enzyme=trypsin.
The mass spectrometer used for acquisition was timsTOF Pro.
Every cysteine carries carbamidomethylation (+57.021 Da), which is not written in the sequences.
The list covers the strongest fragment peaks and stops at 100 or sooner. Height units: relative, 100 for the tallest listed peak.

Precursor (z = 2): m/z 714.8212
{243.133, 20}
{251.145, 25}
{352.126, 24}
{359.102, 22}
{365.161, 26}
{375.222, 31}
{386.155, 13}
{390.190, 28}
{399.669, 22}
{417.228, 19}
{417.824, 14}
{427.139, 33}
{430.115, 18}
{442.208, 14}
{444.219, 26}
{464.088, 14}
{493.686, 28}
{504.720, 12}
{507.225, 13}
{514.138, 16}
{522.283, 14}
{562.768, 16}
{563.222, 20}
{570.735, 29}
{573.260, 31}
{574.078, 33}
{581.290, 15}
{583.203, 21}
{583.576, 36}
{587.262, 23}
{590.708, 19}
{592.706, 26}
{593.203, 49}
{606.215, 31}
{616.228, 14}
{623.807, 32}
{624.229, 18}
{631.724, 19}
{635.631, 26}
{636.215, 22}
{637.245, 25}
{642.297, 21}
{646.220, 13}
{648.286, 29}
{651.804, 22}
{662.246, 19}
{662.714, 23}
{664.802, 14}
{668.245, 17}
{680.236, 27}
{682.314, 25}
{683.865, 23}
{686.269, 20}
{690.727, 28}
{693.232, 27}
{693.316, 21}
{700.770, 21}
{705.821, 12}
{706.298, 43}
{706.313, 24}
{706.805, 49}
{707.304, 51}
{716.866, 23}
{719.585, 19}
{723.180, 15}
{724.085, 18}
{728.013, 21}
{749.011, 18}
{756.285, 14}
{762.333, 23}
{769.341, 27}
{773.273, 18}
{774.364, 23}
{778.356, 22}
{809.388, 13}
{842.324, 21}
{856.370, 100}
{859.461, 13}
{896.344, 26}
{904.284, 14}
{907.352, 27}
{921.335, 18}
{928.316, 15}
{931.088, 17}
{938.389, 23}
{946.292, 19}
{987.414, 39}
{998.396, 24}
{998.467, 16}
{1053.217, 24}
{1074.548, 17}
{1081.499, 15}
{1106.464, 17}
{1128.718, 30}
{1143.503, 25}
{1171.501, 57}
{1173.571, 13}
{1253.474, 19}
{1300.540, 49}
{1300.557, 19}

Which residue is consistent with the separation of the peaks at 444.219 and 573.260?
The gap equals 129.041 and corresponds to glutamate (E), which has a residue mass of 129.043.

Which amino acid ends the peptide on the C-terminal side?
The residue is lysine (K).

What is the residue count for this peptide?
The peptide has 11 residues.

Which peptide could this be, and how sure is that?
KEWESSCFVEK 99%

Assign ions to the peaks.
b6-18^2 (365.161), y3 (375.222), b3 (444.219), y4 (522.283), b4 (573.260), b5-18 (642.297), y5 (682.314), precursor-18^2 (705.821), precursor-17^2 (706.313), y6 (769.341), y7 (856.370), b7 (907.352), y9 (1171.501), y10 (1300.557)

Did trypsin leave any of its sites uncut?
1 missed, following K1.

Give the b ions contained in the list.
b3, b4 and b7.